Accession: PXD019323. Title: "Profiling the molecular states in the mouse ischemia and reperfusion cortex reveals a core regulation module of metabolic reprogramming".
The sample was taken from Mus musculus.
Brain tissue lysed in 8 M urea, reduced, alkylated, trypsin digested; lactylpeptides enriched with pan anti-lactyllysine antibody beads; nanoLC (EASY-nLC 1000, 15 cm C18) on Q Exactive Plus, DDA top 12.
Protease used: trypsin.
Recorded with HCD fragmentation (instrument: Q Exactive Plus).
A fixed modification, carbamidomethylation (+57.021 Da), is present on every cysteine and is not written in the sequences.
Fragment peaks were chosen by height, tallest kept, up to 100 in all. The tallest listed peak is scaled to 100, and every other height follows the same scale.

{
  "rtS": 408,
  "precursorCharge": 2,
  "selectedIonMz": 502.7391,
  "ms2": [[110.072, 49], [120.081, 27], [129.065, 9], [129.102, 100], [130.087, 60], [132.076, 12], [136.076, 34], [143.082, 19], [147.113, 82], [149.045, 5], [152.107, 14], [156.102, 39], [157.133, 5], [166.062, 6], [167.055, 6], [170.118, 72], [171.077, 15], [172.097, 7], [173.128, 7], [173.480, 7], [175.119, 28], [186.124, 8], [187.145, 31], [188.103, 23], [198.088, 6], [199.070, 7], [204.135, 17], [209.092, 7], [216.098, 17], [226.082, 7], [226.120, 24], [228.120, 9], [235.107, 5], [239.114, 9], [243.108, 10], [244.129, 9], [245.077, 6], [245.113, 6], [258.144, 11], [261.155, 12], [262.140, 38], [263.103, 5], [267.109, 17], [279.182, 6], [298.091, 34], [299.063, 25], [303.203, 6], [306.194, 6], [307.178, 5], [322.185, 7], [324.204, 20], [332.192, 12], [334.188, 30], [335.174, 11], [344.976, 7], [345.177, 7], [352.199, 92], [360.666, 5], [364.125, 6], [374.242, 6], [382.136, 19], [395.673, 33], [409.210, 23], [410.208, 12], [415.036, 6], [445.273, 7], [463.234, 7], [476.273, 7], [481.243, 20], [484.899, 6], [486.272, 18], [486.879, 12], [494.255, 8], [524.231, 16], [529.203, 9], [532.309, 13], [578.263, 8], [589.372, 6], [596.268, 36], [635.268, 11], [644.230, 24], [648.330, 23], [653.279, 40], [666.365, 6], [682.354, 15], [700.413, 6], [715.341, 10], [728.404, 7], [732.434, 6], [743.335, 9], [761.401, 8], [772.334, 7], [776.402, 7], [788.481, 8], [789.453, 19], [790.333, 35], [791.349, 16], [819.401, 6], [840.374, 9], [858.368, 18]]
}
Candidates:
1) K(+86.04)HEDFDK - 90%
PTMs: hydroxyisobutyrylation on K1; Theoretical neutral mass: 1003.4611 Da; Error: +2.6 ppm; Matched intensity: 52%; Bonds covered: 6 of 6; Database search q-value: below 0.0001; Protein's organism: Mus musculus; Neutral mass: 1003.464 Da; Residues whose order the peaks leave open: none
Labelled peaks: 147.113: y(1) | 262.140: y(2) | 409.210: y(3) | 524.231: y(4) | 653.279: y(5) | 790.333: y(6) | 395.673: y(6)++ | 352.199: b(2) | 481.243: b(3) | 596.268: b(4) | 743.335: b(5) | 858.368: b(6) | 129.102: y(1)-H2O | 130.087: y(1)-NH3 | 244.129: y(2)-H2O | 245.113: y(2)-NH3 | 635.268: y(5)-H2O | 772.334: y(6)-H2O | 334.188: b(2)-H2O | 335.174: b(2)-NH3 | 463.234: b(3)-H2O | 578.263: b(4)-H2O | 187.145: a(1) | 324.204: a(2) | 715.341: a(5) | 235.107: internal-DF-CO | 239.114: internal-HE-CO | 245.077: internal-ED | 263.103: internal-DF | 267.109: internal-HE | 364.125: internal-HED-H2O | 382.136: internal-HED | 529.203: internal-HEDF | 110.072: imm. H | 120.081: imm. F